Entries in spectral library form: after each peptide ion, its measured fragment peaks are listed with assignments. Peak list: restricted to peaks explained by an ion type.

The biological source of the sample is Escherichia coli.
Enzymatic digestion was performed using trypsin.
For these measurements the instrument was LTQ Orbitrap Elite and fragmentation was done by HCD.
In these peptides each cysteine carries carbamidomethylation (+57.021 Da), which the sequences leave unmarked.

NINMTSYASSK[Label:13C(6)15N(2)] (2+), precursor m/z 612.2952
    200.139	999 a2
    211.109	54 b2-NH3
    228.135	141 b2
    242.159	53 y2
    325.148	52 b3-NH3
    329.192	62 y3
    342.180	122 b3
    400.229	110 y4
    650.325	129 y6
    751.372	185 y7
    996.457	453 y9
Probability: 0.99

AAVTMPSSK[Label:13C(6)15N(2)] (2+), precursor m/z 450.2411
    115.087	320 a2
    137.116	107 y1-H2O
    143.082	333 b2
    173.129	86 internal-VT-CO
    185.093	71 internal-PS
    201.124	105 internal-VT
    242.156	108 y2
    329.194	95 y3
    370.202	51 y7-H2O²⁺
    408.234	84 y4-H2O
    426.243	999 y4
    557.284	385 y5
    658.332	932 b7
    757.402	369 y7
    828.452	96 y8
Probability: 0.99

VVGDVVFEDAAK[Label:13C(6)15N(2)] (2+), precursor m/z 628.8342
    120.080	22 immonium F
    137.116	32 y1-H2O
    155.127	29 y1
    157.097	19 internal-VG
    171.149	999 a2
    199.144	391 b2
    226.165	29 y2
    256.167	41 b3
    272.124	198 internal-VGD
    297.204	67 y3
    314.171	21 internal-DVV
    343.197	96 a4
    371.192	306 b4
    376.189	19 internal-VFE
    392.147	33 internal-FED
    412.228	123 y4
    463.184	37 internal-FEDA
    470.265	51 b5
    491.217	18 internal-VFED
    541.266	122 y5
    671.318	26 y6-NH3
    688.339	312 y6
    787.407	356 y7
    886.470	123 y8
    1001.492	102 y9
    1058.524	864 y10
    1157.585	156 y11
Probability: 0.99

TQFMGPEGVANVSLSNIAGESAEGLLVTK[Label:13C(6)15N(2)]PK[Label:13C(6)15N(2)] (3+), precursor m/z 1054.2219
    120.080	57 immonium F
    137.117	73 y1-H2O
    201.123	36 internal-SL
    202.118	71 a2
    212.102	34 b2-H2O
    230.113	999 b2
    238.164	61 internal-TK[Label:13C(6)15N(2)]
    251.119	48 internal-FM-CO
    252.180	152 y2
    279.116	60 internal-FM
    284.126	79 internal-GPE
    315.165	38 internal-LSN
    336.139	35 internal-FMG
    377.181	647 b3
    388.290	71 y3
    489.334	144 y4
    508.229	91 b4
    547.243	33 b5-H2O
    565.251	90 b5
    579.858	47 y11²⁺
    588.412	97 y5
    701.493	59 y6
    871.612	100 y8
    965.562	72 y19²⁺
    1071.668	141 y10
    1107.611	160 y22²⁺
    1158.711	168 y11
    1298.713	294 y26²⁺
    1327.222	341 y27²⁺
    1344.769	344 y13
    1415.805	484 y14
Probability: 0.99